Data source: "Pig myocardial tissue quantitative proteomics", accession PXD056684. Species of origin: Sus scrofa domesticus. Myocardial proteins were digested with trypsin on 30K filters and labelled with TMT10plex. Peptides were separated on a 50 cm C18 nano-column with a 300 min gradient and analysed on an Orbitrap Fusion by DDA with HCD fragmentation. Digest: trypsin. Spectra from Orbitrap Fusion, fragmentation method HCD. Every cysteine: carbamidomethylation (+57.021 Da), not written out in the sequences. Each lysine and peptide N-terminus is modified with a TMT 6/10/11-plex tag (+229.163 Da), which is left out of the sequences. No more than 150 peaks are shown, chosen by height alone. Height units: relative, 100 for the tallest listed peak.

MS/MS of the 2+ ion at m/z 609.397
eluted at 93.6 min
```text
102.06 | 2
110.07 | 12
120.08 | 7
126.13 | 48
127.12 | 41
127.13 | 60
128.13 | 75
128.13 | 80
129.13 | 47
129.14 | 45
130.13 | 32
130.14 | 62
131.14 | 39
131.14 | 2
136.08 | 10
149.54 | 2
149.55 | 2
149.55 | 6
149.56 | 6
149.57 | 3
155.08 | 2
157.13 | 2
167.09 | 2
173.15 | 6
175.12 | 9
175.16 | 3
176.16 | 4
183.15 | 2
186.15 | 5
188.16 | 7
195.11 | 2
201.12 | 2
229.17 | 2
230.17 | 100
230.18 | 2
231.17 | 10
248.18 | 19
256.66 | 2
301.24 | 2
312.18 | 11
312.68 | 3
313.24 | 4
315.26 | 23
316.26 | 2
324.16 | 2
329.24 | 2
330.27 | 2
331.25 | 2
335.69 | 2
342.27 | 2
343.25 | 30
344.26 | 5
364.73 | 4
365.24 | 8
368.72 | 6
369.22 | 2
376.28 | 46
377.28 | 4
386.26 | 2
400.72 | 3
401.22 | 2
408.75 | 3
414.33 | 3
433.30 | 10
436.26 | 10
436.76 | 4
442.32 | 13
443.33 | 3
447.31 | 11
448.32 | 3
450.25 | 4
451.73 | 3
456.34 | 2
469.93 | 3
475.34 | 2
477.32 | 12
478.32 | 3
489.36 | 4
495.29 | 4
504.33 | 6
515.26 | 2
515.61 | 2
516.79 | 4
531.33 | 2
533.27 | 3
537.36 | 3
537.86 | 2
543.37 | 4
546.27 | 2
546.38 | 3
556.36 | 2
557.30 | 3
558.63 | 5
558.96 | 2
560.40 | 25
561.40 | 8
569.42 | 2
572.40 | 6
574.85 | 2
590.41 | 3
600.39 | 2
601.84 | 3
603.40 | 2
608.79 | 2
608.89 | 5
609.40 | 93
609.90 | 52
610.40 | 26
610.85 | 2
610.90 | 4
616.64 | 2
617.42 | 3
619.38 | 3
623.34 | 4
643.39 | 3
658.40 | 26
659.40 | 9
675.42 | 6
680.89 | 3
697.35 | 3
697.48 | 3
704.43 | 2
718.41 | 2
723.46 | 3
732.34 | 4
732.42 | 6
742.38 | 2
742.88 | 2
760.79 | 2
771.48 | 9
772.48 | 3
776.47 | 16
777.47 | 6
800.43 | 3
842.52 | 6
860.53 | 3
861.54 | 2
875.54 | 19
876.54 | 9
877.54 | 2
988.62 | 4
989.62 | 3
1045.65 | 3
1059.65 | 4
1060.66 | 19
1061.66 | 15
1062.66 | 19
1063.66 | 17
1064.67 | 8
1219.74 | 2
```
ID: IVTDLAK, 95%
Molecular formula: C50[13C]8H102N10[15N]2O15 | Theoretical neutral mass: 1216.7797 Da | Bonds covered: 6 of 6 | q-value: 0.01 | Neutral mass: 1216.779 Da | Residues whose order the peaks leave open: none
Identified fragments:
376.28  y1
447.31  y2
560.40  y3
675.42  y4
776.47  y5
875.54  y6
343.25  b1
442.32  b2
543.37  b3
658.40  b4
771.48  b5
842.52  b6
315.26  a1
414.33  a2
600.39  parent-H2O++
609.40  parent++
230.17  whole tag
126.13  reporter
127.12  reporter
127.13  reporter
128.13  reporter
128.13  reporter
129.13  reporter
129.14  reporter
130.13  reporter
130.14  reporter
131.14  reporter
131.14  reporter
231.17  whole tag isotope
316.26  a1 isotope
344.26  b1 isotope
377.28  y1 isotope
443.33  b2 isotope
448.32  y2 isotope
561.40  y3 isotope
609.90  parent++ isotope
610.40  parent++ 2nd isotope
610.90  parent++ 3rd isotope
659.40  b4 isotope
772.48  b5 isotope
777.47  y5 isotope
876.54  y6 isotope
877.54  y6 2nd isotope